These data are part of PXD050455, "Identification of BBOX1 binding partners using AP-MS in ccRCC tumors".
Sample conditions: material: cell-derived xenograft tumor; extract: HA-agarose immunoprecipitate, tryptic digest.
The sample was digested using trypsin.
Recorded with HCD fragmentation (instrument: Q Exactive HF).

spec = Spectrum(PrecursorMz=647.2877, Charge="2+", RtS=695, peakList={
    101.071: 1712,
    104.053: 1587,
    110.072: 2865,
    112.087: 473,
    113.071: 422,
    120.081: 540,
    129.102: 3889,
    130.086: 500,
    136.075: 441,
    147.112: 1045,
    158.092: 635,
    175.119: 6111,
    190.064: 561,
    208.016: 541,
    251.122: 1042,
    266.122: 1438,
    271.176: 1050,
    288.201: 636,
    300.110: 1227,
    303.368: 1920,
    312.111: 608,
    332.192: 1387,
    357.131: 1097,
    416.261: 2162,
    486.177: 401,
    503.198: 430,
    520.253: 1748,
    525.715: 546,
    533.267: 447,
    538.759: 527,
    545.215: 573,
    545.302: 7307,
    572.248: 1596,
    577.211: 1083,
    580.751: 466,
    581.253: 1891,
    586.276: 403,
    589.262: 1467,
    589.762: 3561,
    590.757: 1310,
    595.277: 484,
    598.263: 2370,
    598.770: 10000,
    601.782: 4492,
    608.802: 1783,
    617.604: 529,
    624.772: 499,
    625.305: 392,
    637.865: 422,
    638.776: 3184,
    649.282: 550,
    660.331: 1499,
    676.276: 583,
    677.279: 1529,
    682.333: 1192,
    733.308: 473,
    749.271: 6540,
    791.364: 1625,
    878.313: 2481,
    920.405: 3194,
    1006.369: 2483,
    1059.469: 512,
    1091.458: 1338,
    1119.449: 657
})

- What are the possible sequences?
  (ac)-M(ox)NC(cam)EREQLR
Est. probability: 98%

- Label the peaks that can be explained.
  101.071,imm(Q)
104.053,imm(M)
112.087,imm(R-NH3)
158.092,y1-NH3
175.119,y1
271.176,y2-NH3
288.201,y2
416.261,y3
545.302,y4
638.776,p-NH3(2+)
749.271,b5
878.313,b6
1006.369,b7
1091.458,a8
1119.449,b8